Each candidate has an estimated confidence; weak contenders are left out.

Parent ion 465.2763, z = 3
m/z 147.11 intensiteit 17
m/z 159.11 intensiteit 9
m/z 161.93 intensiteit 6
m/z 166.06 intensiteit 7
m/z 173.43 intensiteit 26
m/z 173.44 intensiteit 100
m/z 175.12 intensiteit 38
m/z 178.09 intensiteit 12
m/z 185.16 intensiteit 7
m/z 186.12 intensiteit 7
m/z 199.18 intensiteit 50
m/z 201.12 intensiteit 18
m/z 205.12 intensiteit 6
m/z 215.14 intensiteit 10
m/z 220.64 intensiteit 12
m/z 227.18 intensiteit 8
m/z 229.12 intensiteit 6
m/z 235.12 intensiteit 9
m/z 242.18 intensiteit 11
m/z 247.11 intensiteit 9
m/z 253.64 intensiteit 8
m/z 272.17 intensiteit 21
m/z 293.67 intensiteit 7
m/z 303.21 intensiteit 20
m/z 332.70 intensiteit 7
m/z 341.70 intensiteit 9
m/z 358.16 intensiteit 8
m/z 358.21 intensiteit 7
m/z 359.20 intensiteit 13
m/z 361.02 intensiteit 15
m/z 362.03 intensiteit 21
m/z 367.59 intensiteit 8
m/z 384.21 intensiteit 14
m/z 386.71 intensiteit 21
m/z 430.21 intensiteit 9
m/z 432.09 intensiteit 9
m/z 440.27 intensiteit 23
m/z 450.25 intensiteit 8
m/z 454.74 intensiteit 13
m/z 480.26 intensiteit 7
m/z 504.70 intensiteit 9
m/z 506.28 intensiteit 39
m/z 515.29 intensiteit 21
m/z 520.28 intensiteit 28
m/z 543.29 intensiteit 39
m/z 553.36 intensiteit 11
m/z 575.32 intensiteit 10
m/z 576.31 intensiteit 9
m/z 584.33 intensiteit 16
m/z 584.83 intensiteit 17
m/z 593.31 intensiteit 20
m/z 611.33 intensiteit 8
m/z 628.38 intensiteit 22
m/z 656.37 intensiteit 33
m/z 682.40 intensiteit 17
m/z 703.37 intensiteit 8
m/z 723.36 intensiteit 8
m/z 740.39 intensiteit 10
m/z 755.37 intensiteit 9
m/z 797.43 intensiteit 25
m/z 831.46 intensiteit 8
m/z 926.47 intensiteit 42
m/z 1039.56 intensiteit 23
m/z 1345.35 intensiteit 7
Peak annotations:
y1 175.12
y2 303.21
y3 440.27
y3++ 220.64
y4 553.36
y5 682.40
y5++ 341.70
y6 797.43
y7 926.47
y8 1039.56
y8++ 520.28
y9++ 584.33
b2 227.18
y5-H2O++ 332.70
y7-H2O++ 454.74
y9-H2O++ 575.32
a2 199.18
internal-LED 358.16
y9++ iso1 584.83
Rank 1: LLKLEDELHKR (firm)
Molecular formula: C62H108N18O18
Monoisotopic mass: 1392.8089 Da
Error: -1.3 ppm
Intensity explained: 36%
Backbone bonds with an ion: 9 of 10
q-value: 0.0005
From protein: Chaperone protein ClpB (clpB, Q187Y8)
Protein positions: 566-576
Order not fixed by the main ion series: none

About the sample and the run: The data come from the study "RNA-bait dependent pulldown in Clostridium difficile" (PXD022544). The sample originates from Clostridioides difficile 630. Recorded for this sample: strain: 630; material: cell lysate; extract: RNA-bait pull-down eluate (streptavidin beads). Digested with trypsin. Instrument = Orbitrap Fusion; fragmentation = HCD.